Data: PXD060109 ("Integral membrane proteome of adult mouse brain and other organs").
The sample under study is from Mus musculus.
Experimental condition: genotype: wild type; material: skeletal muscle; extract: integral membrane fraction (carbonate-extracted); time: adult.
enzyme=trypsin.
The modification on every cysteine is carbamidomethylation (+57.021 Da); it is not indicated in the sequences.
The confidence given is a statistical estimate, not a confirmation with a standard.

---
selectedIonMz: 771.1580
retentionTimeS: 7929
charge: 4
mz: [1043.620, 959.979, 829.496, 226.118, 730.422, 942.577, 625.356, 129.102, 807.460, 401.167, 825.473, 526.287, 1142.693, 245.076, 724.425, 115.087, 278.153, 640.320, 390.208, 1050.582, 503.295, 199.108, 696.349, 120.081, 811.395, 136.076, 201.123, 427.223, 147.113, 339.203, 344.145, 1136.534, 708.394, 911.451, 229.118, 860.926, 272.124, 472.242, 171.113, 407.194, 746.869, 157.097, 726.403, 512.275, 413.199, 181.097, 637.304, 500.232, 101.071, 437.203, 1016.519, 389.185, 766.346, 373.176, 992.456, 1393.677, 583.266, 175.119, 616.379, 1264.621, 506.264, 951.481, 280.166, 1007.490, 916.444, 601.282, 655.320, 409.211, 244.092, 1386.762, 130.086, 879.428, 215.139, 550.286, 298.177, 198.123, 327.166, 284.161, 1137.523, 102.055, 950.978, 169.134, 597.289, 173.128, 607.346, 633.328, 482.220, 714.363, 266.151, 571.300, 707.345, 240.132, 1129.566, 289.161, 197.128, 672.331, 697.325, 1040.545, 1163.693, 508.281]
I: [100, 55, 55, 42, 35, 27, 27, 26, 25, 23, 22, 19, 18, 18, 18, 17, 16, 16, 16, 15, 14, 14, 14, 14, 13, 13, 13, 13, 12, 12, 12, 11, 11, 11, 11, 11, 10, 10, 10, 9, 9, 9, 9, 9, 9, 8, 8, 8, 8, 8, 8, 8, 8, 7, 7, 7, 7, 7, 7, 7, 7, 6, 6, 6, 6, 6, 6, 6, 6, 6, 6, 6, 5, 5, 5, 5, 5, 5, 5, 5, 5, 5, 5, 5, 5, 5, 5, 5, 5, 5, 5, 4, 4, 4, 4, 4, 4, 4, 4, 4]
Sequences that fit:
* VPSVEIVTPQLPTVEVEKEQLEMVEMK (very high, 99%)
Explained intensity: 40%
Cleavages seen: 23 of 26
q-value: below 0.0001
Protein: Periaxin (Prx, O55103)
Position in protein: 846-872
Species: Mus musculus
Stretches of unproven order: V1-P2, V4-E5, P9-Q10
Fragment annotation:
| m/z | ion |
|---|---|
| 101.071 | imm(Q) |
| 102.055 | imm(E) |
| 129.102 | y1-H2O |
| 130.086 | y1-NH3 |
| 147.113 | y1 |
| 169.134 | a2 |
| 197.128 | b2 |
| 266.151 | b3-H2O |
| 278.153 | y2 |
| 280.166 | internal VTP-H2O |
| 284.161 | b3 |
| 298.177 | internal VTP |
| 327.166 | internal TPQ |
| 339.203 | internal PQL |
| 389.185 | y3-H2O |
| 407.194 | y3 |
| 506.264 | y4 |
| 512.275 | b5 |
| 526.287 | internal PSVEI |
| 607.346 | b6-H2O |
| 625.356 | b6 |
| 637.304 | y5 |
| 640.320 | y16+++ |
| 724.425 | b7 |
| 746.869 | y12++ |
| 766.346 | y6 |
| 807.460 | b8-H2O |
| 811.395 | y13++ |
| 825.473 | b8 |
| 860.926 | y14++ |
| 879.428 | y7 |
| 911.451 | y15++ |
| 950.978 | y16-H2O++ |
| 951.481 | y16-H2O++ isotope |
| 959.979 | y16++ |
| 1007.490 | y8 |
| 1016.519 | y17++ |
| 1050.582 | b10 |
| 1136.534 | y9 |
| 1264.621 | y10 |
| 1393.677 | y11 |
Looks chimeric with: GVDEVTIVNILTNR (2+, m/z 771.93): b2 157.097, y1 175.119, b3 272.124, y2 289.161, y3 390.208, b4 401.167, b5 500.232, y4 503.295, b6 601.282, y5 616.379, b7 714.363, y6 730.422, y8 942.577, y9 1043.620, y10 1142.693, y12 1386.762